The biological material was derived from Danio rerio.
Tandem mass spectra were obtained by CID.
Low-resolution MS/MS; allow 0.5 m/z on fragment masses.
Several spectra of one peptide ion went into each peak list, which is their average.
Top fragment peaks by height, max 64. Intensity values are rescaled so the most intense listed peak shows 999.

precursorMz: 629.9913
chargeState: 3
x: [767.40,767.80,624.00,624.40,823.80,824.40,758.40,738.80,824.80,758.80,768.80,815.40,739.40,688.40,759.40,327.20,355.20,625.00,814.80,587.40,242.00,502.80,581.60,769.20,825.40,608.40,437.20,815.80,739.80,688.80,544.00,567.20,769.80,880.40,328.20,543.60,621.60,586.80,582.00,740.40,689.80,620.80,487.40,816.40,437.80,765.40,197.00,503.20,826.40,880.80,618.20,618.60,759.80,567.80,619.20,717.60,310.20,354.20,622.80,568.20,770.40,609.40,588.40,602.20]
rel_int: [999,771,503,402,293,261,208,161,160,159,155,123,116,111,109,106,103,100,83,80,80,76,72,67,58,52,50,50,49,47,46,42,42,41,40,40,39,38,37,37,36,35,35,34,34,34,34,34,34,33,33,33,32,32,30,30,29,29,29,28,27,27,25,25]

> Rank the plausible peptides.
AGLLGTLEEMRDDQLAR, probability 99%

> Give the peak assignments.
242.00 -> b3; 327.20 -> a4; 355.20 -> b4; 502.80 -> y8^2+; 602.20 -> y5; 608.40 -> b7-18; 609.40 -> b7-18 isotope; 624.00 -> p-18^3+; 688.40 -> y11^2+; 738.80 -> y12^2+; 758.40 -> y13-18^2+; 765.40 -> b14^2+; 767.40 -> y13^2+; 815.40 -> y14-17^2+ or y14-18^2+; 823.80 -> y14^2+

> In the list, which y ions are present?
y5, y8, y11, y12, y13 and y14.